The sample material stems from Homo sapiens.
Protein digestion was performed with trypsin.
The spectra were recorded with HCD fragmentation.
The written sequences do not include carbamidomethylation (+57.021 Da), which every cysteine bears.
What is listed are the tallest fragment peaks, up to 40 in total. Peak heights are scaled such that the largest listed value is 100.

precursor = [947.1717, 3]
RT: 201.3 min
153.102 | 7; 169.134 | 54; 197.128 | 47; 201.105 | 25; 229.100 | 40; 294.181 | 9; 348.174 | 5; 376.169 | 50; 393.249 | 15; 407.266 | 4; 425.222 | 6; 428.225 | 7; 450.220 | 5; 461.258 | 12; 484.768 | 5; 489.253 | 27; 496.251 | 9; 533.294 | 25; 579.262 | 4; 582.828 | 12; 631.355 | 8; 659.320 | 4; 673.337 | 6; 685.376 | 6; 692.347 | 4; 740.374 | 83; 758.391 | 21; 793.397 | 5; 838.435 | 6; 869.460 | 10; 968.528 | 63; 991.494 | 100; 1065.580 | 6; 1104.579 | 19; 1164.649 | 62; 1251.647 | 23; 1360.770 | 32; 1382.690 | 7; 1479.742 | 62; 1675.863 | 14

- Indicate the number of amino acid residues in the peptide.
  It has 26 residues.

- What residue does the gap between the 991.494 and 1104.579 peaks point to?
  A gap of 113.085 fits leucine or isoleucine (L/I), residue mass 113.084.

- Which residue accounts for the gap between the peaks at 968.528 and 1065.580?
  Observed 97.052, residue mass 97.053, matched to proline (P).

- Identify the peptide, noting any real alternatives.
  VPVPFSMPIPVPVPMFLPTTLESTDK
Estimated confidence: 95%

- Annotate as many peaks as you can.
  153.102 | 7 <?>; 169.134 | 54 <a2>; 197.128 | 47 <b2>; 201.105 | 25 <internal-MP-CO>; 229.100 | 40 <internal-MP>; 294.181 | 9 <internal-PVP>; 348.174 | 5 <?>; 376.169 | 50 <internal-PMF>; 393.249 | 15 <b4>; 407.266 | 4 <internal-PIPV>; 425.222 | 6 <internal-PVPM>; 428.225 | 7 <?>; 450.220 | 5 <y4>; 461.258 | 12 <?>; 484.768 | 5 <?>; 489.253 | 27 <internal-PMFL>; 496.251 | 9 <y9++>; 533.294 | 25 <?>; 579.262 | 4 <y5>; 582.828 | 12 <?>; 631.355 | 8 <?>; 659.320 | 4 <internal-PVPFSM>; 673.337 | 6 <internal-PFSMPI>; 685.376 | 6 <internal-PVPMFL>; 692.347 | 4 <y6>; 740.374 | 83 <y13++>; 758.391 | 21 <b7>; 793.397 | 5 <y7>; 838.435 | 6 <y15++>; 869.460 | 10 <?>; 968.528 | 63 <b9>; 991.494 | 100 <y9>; 1065.580 | 6 <b10>; 1104.579 | 19 <y10>; 1164.649 | 62 <b11>; 1251.647 | 23 <y11>; 1360.770 | 32 <b13>; 1382.690 | 7 <y12>; 1479.742 | 62 <y13>; 1675.863 | 14 <y15>

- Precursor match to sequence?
  The calculated m/z comes out at 947.1723, for an error of -0.7 ppm.

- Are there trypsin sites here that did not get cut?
  It has none.